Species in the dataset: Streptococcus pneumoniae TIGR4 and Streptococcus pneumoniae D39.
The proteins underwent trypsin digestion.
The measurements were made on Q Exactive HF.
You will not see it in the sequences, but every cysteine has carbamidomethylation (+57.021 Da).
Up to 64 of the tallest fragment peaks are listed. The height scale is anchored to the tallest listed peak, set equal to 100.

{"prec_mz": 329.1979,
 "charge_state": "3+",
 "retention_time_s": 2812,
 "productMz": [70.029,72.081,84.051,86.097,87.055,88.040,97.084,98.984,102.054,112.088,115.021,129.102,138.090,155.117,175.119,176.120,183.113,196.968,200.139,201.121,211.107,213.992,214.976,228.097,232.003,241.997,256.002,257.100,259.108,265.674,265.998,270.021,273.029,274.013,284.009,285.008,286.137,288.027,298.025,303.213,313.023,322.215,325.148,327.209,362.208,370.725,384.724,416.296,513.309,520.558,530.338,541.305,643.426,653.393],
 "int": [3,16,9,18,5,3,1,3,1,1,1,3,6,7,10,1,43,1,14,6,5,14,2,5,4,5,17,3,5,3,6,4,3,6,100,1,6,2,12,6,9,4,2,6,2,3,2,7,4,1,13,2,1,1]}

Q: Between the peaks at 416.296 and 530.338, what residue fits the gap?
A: The observed gap, 114.042, agrees with the residue mass of asparagine (N), 114.043.

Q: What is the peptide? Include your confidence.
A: EVNLNIKR [confident]

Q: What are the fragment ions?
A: y1 +R (175.119), y2 +K (303.213), y3 +I (416.296), y4 +N (530.338), y4++ (265.674), y5 +L (643.426), y5++ (322.215), y3-NH3++ (200.139), y4-NH3 (513.309), y6-NH3++ (370.725), b2-H2O (211.107), b3-H2O (325.148), a1 (102.054), a2 (201.121), Imm-V (72.081), Imm-L/I (86.097), Imm-N (87.055), Imm-R-NH3 (112.088)